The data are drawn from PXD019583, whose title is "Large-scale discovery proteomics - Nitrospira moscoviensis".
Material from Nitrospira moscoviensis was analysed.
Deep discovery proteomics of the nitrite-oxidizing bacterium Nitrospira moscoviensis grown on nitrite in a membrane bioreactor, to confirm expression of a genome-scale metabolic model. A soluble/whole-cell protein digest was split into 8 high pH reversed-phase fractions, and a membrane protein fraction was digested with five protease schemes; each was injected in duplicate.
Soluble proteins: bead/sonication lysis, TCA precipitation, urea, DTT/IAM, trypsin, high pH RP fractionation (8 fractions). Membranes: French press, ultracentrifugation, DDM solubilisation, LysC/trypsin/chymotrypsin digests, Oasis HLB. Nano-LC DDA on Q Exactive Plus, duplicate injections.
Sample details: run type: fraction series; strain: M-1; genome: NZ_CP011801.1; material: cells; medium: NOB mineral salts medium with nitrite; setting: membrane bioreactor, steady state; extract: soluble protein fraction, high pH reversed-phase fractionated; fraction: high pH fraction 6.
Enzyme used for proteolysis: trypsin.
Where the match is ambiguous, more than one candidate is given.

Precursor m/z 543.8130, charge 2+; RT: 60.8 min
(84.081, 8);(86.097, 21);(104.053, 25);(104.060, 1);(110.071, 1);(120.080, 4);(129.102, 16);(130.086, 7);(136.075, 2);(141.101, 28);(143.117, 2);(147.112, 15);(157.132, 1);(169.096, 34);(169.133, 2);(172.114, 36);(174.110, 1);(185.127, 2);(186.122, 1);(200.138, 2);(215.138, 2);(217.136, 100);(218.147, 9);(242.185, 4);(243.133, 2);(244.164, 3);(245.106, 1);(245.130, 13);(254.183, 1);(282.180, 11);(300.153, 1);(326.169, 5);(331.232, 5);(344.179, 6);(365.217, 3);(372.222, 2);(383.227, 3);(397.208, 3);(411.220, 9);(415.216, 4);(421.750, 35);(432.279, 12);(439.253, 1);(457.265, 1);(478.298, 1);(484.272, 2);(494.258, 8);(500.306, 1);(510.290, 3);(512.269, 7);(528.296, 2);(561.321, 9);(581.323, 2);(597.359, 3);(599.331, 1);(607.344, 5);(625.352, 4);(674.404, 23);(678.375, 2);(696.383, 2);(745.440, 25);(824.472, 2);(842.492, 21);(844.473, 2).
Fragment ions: y1 147.112, y2 218.147, y3 331.232, y4 432.279, y5 561.321, y6 674.404, y7 745.440, y8 842.492, y8++ 421.750, b2 245.130, y1-H2O 129.102, y1-NH3 130.086, y2-H2O 200.138, a2 217.136, internal PA-CO 141.101, internal AL-CO 157.132, internal PA 169.096, internal AL 185.127, internal TL 215.138, internal LE 243.133, internal LPA 282.180, internal LET-H2O 326.169, internal LET 344.179, internal PALE 411.220, internal ALET 415.216, internal LETL 457.265, internal PALET 512.269, internal PALETL 625.352, immonium K-NH3 84.081, immonium L/I 86.097, immonium M 104.053
Peptide: MLPALETLAK - very high
PTMs: none
Elemental formula: C49H87N11O14S
Calculated monoisotopic mass: 1085.6155 Da
Explained intensity: 81%
Cleavages seen: 8 of 9
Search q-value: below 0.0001
Organism: Nitrospira moscoviensis
Observed mass: 1085.611 Da